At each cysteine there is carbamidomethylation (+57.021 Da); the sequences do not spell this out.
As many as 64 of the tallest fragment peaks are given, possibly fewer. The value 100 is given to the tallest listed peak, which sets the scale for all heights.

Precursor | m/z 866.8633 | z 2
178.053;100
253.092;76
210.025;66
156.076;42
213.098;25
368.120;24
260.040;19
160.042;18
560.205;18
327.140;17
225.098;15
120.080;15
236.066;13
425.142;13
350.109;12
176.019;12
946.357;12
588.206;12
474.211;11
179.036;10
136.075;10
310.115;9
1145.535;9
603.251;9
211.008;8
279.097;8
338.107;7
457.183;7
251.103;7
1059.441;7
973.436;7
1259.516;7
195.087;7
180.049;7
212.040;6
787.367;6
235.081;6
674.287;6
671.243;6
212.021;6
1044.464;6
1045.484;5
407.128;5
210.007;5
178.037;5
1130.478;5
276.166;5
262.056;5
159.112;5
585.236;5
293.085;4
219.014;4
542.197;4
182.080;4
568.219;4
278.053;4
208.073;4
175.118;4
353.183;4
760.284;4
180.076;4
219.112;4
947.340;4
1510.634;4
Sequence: DHDGYTAADLAEFNGH
Match confidence: near certain
PTMs: none | Theoretical neutral mass: 1731.7125 Da | Backbone bonds with an ion: 13 of 15 | Protein: Espin (Espn, Q9ET47) | Protein positions: 302-317 | Organism: Mus musculus | Peptide ends: one end was not made by the enzyme
Annotation: y1 at 156.076, y2 at 213.098, y3 at 327.140, y4 at 474.211, y5 at 603.251, y6 at 674.287, y7 at 787.367, y9 at 973.436, y10 at 1044.464, y11 at 1145.535, b2 at 253.092, b3 at 368.120, b4 at 425.142, b5 at 588.206, b7 at 760.284, b9 at 946.357, b10 at 1059.441, b11 at 1130.478, b12 at 1259.516, y2-H2O at 195.087, y3-NH3 at 310.115, y4-NH3 at 457.183, y5-H2O at 585.236, b2-H2O at 235.081, b3-H2O at 350.109, b4-H2O at 407.128, b6-H2O at 671.243, a2 at 225.098, a5 at 560.205, immonium F at 120.080, immonium Y at 136.075

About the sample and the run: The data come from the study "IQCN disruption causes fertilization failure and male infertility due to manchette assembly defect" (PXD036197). This sample is of Mus musculus origin. Protein digestion was performed with trypsin. MS used: Q Exactive HF. Fragments with a clear isotope pattern were recalculated as singly charged ions.